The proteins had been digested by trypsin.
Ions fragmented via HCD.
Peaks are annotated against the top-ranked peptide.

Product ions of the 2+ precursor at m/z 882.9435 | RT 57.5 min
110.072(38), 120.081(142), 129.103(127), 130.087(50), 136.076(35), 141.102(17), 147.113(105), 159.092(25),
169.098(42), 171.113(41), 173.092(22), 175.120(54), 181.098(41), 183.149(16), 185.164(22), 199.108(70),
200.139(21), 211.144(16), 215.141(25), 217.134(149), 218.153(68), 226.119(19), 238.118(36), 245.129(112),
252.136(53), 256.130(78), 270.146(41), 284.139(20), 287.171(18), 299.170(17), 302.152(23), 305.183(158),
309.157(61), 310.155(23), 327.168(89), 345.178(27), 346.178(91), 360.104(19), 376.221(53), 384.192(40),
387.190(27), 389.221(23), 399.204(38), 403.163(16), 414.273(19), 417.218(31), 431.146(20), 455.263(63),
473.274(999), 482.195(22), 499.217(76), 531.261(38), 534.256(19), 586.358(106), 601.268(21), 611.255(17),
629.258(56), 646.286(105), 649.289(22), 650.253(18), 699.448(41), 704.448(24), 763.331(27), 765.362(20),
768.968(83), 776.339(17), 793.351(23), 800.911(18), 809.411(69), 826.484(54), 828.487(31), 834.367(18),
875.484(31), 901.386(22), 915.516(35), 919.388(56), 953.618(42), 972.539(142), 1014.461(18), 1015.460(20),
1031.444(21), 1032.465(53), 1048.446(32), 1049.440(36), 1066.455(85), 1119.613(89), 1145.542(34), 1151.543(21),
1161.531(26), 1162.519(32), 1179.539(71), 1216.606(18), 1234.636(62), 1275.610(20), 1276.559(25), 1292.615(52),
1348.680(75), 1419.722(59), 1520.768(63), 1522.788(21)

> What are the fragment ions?
120.081 → F immonium
129.103 → y1-H2O
130.087 → y1-NH3
141.102 → int PA-CO
147.113 → y1
169.098 → int PA
171.113 → int PT-CO
173.092 → int TA
181.098 → int PT-H2O
183.149 → int IP-CO
199.108 → int PT
200.139 → y2-H2O
211.144 → int IP
217.134 → a2
218.153 → y2
238.118 → int PAS-H2O
245.129 → b2
252.136 → int PTA-H2O
256.130 → int PAS
270.146 → int PTA
287.171 → y3-H2O
305.183 → y3
327.168 → int PASA
346.178 → b3
376.221 → y4
384.192 → int PTAN
387.190 → int GSEI
389.221 → a4
399.204 → b4-H2O
417.218 → b4
455.263 → y5-H2O
473.274 → y5
499.217 → int PTAND
531.261 → b5
586.358 → y6
629.258 → b6-NH3
646.286 → b6
699.448 → y7
765.362 → a7
793.351 → b7
809.411 → y16²⁺
828.487 → y8
915.516 → y9
972.539 → y10
1048.446 → b10-H2O
1049.440 → b10-H2O+i
1066.455 → b10
1119.613 → y11
1151.543 → a11
1161.531 → b11-H2O
1162.519 → b11-NH3
1179.539 → b11
1234.636 → y12
1292.615 → b12
1348.680 → y13
1419.722 → y14
1520.768 → y15

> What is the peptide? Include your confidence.
FPTANDFGSEIIPASAK
P(correct): 0.99

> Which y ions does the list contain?
y1, y2, y3, y4, y5, y6, y7, y8, y9, y10, y11, y12, y13, y14, y15 and y16.